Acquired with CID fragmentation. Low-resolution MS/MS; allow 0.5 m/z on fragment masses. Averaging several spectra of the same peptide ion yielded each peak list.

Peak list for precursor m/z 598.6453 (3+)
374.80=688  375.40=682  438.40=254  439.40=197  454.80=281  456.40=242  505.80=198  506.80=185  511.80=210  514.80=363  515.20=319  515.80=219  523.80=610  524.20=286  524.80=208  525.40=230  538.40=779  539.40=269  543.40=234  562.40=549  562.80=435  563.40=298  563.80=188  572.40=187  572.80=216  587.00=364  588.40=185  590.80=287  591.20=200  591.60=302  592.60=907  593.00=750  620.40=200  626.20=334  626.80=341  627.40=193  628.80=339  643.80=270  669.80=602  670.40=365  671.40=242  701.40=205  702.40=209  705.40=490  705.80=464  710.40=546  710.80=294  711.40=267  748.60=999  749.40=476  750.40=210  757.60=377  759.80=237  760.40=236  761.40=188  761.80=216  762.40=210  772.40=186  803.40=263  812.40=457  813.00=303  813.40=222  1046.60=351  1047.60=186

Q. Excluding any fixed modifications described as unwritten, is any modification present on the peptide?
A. Yes (carbamidomethylation on C10).

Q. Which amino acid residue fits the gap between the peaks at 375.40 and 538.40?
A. The difference is 163.00, which corresponds to tyrosine (Y), residue mass 163.06.

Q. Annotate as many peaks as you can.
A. y3 +VTR = 375.40; y4 +Y = 538.40; y6 +PL = 748.60; y8++ +NC(cam) = 511.80; y9++ +T = 562.40; y10++ +Q = 626.80; y11++ +S = 669.80; y12++ +A = 705.40; y14++ +TI = 812.40; b5 = 456.40; b6 +S = 543.40; b8 +QT = 772.40; b10 +NC(cam) = 1046.60; b10++ = 523.80; b11++ +P = 572.40; b12++ +L = 628.80; b13++ +Y = 710.40; b5-H2O = 438.40; precursor-H2O+++ = 593.00; y4 iso1 = 539.40; y6 iso1 = 749.40; b10 iso1 = 1047.60

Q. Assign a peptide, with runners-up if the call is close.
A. AVTIASQTNC(cam)PLYVTR (confidence 99%)